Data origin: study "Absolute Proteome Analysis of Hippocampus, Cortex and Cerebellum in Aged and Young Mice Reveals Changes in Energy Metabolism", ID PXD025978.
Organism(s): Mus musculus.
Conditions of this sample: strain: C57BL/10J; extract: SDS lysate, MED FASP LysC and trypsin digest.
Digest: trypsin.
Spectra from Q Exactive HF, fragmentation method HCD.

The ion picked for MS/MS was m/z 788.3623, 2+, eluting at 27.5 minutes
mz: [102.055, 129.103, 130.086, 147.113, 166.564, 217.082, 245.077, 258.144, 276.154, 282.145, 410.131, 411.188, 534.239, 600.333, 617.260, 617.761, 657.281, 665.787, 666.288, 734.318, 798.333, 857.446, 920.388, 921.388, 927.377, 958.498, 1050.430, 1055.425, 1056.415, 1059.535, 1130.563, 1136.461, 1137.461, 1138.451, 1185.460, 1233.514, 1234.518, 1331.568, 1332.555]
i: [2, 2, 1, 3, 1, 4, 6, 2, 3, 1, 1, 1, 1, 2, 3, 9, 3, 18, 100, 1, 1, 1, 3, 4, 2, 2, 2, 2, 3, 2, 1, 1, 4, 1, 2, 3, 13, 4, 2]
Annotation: 147.113 is y1 +K, 600.333 is y6, 857.446 is y9 +DAA, 958.498 is y10 +T, 1059.535 is y11 +T, 1130.563 is y12 +A, 1332.555 is b15, 129.103 is y1-H2O, 130.086 is y1-NH3, 1055.425 is b12-H2O, 102.055 is a1
Potential peptides: {"EGDGSATTDAAPATSPK": "very likely, 90%"}
Modified residues: none; Formula: C63H102N18O29; Calculated mass: 1574.7060 Da; Mass error: +2.6 ppm; Intensity explained: 9%; Bond coverage: 7 of 16; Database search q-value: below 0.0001; From protein: Neuromodulin (Gap43, P06837); Position in protein: 82-98; Organism: Mus musculus; Measured neutral mass: 1574.710 Da; Residues whose order the peaks leave open: E1-S5, D9-A11, P12-S15